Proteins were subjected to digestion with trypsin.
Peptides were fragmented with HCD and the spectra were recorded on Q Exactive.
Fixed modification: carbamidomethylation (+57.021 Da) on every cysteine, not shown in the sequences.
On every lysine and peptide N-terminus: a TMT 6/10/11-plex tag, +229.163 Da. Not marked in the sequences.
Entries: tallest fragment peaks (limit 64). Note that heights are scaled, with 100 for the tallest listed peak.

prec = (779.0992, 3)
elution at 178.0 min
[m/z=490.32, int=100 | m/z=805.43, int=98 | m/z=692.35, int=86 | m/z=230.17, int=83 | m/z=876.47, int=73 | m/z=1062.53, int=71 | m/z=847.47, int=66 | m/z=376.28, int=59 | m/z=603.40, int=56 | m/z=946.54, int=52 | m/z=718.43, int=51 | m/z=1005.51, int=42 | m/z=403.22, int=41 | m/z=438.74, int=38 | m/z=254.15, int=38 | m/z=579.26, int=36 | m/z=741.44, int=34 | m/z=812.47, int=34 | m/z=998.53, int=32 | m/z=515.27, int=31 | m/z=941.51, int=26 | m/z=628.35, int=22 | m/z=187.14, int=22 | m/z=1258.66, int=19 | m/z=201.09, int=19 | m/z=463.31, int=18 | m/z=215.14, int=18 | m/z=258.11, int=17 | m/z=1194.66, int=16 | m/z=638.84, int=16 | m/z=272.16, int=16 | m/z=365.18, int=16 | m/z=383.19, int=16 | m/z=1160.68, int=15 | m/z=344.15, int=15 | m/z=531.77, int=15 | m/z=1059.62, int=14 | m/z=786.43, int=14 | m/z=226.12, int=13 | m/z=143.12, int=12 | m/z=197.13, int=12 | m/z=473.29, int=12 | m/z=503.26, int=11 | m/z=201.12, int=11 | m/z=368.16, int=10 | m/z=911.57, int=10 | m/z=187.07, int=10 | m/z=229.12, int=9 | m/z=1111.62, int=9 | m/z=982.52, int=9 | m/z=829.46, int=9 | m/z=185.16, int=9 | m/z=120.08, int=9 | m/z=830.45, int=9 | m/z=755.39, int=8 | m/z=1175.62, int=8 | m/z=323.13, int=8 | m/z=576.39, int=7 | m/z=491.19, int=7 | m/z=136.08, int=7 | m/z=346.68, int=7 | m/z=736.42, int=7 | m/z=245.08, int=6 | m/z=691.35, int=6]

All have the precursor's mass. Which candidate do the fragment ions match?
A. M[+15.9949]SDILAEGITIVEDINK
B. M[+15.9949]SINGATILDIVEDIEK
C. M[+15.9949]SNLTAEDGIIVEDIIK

The answer is A, M[+15.9949]SDILAEGITIVEDINK. The matched b and y ions number 15 for A, 1 for B and 2 for C.

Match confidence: very high
Peak assignments:
376.28	y1+
490.32	y2+
603.40	y3+
718.43	y4+
847.47	y5+
946.54	y6+
1059.62	y7+
1160.68	y8+
579.26	b3+
692.35	b4+
805.43	b5+
876.47	b6+
1005.51	b7+
1062.53	b8+
1175.62	b9+
473.29	y2-NH3+
829.46	y5-H2O+
515.27	b3-CH4SO+
628.35	b4-CH4SO+
741.44	b5-CH4SO+
812.47	b6-CH4SO+
941.51	b7-CH4SO+
998.53	b8-CH4SO+
1111.62	b9-CH4SO+
1258.66	b10-H2O+
187.07	int(EG)
187.14	int(IT-CO)
197.13	int(IT-H2O)
201.09	int(AE)
201.12	int(DI-CO)
215.14	int(IT)
229.12	int(DI)
245.08	int(ED)
254.15	int(GIT-H2O)
258.11	int(AEG)
272.16	int(GIT)
344.15	int(VED)
230.17	tag ion